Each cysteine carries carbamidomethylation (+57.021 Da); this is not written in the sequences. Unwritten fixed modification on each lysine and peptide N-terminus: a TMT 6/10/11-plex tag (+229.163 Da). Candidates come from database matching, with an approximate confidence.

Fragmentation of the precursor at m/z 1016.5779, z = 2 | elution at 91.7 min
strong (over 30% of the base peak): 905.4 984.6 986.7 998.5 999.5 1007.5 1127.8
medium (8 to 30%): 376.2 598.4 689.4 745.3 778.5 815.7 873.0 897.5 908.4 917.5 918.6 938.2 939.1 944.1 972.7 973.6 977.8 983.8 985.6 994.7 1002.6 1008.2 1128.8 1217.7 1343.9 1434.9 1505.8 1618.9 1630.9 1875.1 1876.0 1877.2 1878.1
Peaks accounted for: 598.4: b4 | 689.4: y6 | 873.0: b13²⁺ | 905.4: y8 | 994.7: b6-H2O | 1002.6: y9-H2O | 1007.5: precursor-H2O²⁺ | 1127.8: b7 | 1128.8: b7 13C | 1343.9: b9 | 1434.9: y11 | 1505.8: y12 | 1618.9: y13 | 1630.9: b12
Peptide: ALLAGKDSETGENIR 0.99
Theoretical neutral mass: 2031.1366 Da
Share of listed intensity explained: 44%
Bond coverage: 7 of 14
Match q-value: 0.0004
Organism: Mus musculus

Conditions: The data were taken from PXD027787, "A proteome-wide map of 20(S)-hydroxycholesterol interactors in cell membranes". Source species: Mus musculus. The sample was digested using trypsin. Frag. method: CID. The fragment scans are low resolution (about ±0.5 m/z).